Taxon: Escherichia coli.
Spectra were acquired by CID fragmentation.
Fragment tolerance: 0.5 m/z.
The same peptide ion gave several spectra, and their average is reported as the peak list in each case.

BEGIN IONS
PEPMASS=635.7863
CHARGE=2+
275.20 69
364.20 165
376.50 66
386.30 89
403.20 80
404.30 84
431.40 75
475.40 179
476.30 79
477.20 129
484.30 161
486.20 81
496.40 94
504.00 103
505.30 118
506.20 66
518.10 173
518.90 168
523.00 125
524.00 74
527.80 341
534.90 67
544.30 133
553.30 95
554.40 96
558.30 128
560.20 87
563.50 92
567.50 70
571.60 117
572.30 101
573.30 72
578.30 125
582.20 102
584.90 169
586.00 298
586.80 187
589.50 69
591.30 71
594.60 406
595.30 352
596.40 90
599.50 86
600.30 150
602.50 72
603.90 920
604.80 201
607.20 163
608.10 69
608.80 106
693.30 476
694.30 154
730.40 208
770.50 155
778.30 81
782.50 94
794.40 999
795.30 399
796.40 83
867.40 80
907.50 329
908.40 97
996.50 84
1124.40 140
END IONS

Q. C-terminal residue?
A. Lysine, symbol K.

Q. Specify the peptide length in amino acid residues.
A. 11 residues.

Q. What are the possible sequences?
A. TDM(ox)LTAM(ox)AEQK
Match confidence: high, 99%

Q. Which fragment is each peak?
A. 275.20 (y2+), 364.20 (b3+), 404.30 (y3+), 475.40 (y4+), 477.20 (b4+), 527.80 (y9++), 560.20 (b5-H2O+), 578.30 (b5+), 693.30 (y6+), 694.30 (y6+ iso1), 778.30 (b7-H2O+), 794.40 (y7+), 795.30 (y7+ iso1), 867.40 (b8+), 907.50 (y8+), 908.40 (y8+ iso1), 996.50 (b9+), 1124.40 (b10+)